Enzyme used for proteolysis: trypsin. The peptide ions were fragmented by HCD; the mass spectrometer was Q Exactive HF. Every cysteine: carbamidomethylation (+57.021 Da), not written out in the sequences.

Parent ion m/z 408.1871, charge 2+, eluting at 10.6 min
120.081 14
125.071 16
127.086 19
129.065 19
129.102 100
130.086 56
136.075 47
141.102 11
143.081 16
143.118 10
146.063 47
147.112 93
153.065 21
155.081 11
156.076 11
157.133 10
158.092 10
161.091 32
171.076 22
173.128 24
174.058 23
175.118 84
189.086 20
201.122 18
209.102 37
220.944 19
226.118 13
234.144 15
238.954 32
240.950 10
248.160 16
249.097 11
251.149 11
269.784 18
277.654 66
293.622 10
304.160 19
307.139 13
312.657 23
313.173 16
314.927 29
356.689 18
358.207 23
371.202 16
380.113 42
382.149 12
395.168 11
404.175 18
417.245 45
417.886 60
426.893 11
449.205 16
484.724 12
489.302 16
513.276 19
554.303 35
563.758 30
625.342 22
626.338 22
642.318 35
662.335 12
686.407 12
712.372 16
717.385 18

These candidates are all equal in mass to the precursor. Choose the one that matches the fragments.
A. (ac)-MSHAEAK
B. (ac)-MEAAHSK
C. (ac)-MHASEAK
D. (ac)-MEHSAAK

Answer: B
The number of matched b and y ions is 3 for A, 6 for B, 4 for C and 4 for D.

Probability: 99%
Interpreted peaks: 129.10 (y1-H2O), 130.09 (y1-NH3), 146.06 (a1), 147.11 (y1), 174.06 (b1), 234.14 (y2), 312.66 (y6-H2O++), 371.20 (y3), 513.28 (y5), 642.32 (y6)